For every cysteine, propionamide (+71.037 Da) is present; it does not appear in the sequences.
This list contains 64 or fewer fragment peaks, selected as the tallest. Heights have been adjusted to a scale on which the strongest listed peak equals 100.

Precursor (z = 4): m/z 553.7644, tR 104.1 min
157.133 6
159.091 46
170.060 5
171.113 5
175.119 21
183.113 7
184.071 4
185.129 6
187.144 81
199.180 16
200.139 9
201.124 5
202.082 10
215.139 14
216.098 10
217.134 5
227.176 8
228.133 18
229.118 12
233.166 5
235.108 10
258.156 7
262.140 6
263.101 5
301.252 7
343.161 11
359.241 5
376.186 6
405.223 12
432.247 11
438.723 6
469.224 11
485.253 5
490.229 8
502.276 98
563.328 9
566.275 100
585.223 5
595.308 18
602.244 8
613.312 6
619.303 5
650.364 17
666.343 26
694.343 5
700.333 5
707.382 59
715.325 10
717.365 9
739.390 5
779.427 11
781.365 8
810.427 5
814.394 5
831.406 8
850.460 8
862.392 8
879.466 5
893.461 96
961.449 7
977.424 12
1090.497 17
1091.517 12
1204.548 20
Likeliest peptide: GGLDFLKDDENINSQPFM(+15.99)R (99%)
Modified residues: oxidation on M18 | Elemental formula: C95H146N26O33S | Monoisotopic mass: 2211.0266 Da | Explained intensity: 36% | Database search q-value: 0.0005 | Measured neutral mass: 2211.028 Da
Peak labels:
175.119  y1+
200.139  a3+
228.133  b3+
258.156  y2-CH4SO+
343.161  b4+
376.186  internal-LDF
405.223  y3-CH4SO+
469.224  y3+
490.229  b5+
502.276  y4-CH4SO+
566.275  y4+
717.365  y6-CH4SO+
781.365  y6+
831.406  y7-CH4SO+
1090.497  b10+
1204.548  b11+

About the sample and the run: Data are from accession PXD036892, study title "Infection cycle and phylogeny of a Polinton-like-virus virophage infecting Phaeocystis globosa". Viral lysates: SDS lysis, SDS-PAGE and in-gel trypsin digestion, 60 min gradient. Cells: SDS lysis, bead beating and sonication, S-Trap in-solution trypsin digestion, 120 min gradient. Nano-LC-MS/MS on Q Exactive Plus or HF, positive mode, data-dependent HCD. The sample: method: Q Exactive HF. The enzyme used for digestion was trypsin. Fragmentation by HCD.